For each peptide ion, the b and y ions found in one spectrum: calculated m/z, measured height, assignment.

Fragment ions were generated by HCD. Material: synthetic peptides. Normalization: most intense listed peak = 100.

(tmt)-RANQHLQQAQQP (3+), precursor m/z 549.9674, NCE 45
418.738|100 b5^2+
244.129|73 y2
539.309|66 b7^2+
475.280|49 b6^2+
699.410|14 b4
836.469|13 b5
350.209|9 b4^2+
638.857|6 b9^2+
571.351|5 b3
386.271|4 b1
949.553|4 b6
286.179|2 b3^2+

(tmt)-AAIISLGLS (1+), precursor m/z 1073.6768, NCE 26
598.413|100 b4
968.634|98 b8
855.550|81 b7
485.328|70 b3
685.445|70 b5
798.529|68 b6
372.244|21 b2
301.207|8 b1
589.356|1 y6

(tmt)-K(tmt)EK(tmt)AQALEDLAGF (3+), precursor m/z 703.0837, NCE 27
851.011|100 b9^2+
907.553|62 b10^2+
943.072|57 b11^2+
223.108|54 y2
166.086|46 y1
971.582|27 b12^2+
793.498|19 b8^2+
636.916|14 b5^2+
728.976|14 b7^2+
294.145|11 y3
672.434|11 b6^2+
537.368|3 b3^2+
572.886|3 b4^2+

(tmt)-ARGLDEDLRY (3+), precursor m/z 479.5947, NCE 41
493.759|100 b7^2+
371.724|54 b5^2+
451.266|52 y3
436.245|15 b6^2+
229.158|10 b2^2+
182.081|8 y1
301.207|6 b1
550.301|6 b8^2+
566.293|6 y4
695.336|6 y5
338.182|4 y2
810.363|4 y6
257.669|3 b3^2+
314.211|2 b4^2+
742.441|2 b5
986.510|2 b7
457.308|1 b2

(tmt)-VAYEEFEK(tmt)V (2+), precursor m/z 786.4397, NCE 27
727.900|100 b8^2+
329.239|96 b1
1243.641|81 y8
400.276|64 b2
475.344|61 y2
692.382|40 b4
1172.604|40 y7
880.498|37 y5
1097.535|37 b7
563.339|33 b3
1009.540|30 y6
751.455|28 y4
821.424|27 b5
604.387|20 y3